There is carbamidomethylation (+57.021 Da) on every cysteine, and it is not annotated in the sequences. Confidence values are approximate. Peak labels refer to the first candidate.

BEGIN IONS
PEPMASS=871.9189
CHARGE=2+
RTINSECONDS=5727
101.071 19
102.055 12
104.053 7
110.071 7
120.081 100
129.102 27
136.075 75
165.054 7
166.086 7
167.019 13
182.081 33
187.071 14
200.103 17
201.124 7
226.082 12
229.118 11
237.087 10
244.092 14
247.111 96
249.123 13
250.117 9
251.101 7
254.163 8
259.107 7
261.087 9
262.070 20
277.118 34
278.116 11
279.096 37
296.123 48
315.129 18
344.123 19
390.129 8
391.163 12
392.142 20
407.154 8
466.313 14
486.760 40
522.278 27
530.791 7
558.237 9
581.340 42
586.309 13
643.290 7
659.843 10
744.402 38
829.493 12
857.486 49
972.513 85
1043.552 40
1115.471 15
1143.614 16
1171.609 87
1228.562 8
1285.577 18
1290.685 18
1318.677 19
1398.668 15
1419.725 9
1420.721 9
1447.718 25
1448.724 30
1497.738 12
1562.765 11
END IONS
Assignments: 101.071 [imm Q], 102.055 [imm E], 120.081 [imm F], 136.075 [imm Y], 182.081 [y1], 187.071 [int DA], 200.103 [int AQ], 201.124 [int ID-CO], 226.082 [int EN-H2O], 229.118 [int ID], 244.092 [int EN], 249.123 [int FE-CO], 254.163 [b2], 259.107 [int FE-H2O], 277.118 [int FE], 278.116 [y2-H2O], 279.096 [y2-NH3], 296.123 [y2], 315.129 [int DAQ], 391.163 [int FEN], 407.154 [y3-H2O], 466.313 [b4], 486.760 [b8 2+], 522.278 [b9 2+], 581.340 [b5], 586.309 [b10 2+], 659.843 [b11 2+], 744.402 [b6], 829.493 [a7], 857.486 [b7], 972.513 [b8], 1043.552 [b9], 1143.614 [a10], 1171.609 [b10], 1290.685 [a11], 1318.677 [b11], 1419.725 [a12], 1420.721 [a12 iso1], 1447.718 [b12], 1448.724 [b12 iso1]
Best hit: RPIVDYIDAQFENY [confident, 99%]
PTMs: none
Calculated mass: 1741.8312 Da
Precursor error: -4.5 ppm
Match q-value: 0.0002
Taxon: Homo sapiens
Neutral mass: 1741.823 Da
Residues the ladder does not order: R1-P2, I3-V4

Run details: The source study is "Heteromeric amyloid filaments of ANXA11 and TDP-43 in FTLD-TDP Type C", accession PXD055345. Organism of origin: Homo sapiens. Experimental condition: material: prefrontal cortex, sarkosyl-insoluble filament extract; clinical group: FTLD-TDP type C; extract: sarkosyl-insoluble, chymotrypsin digest; fraction: 4. Cleavage enzyme: chymotrypsin. The instrument in this experiment was Q Exactive Plus; ions were fragmented by HCD.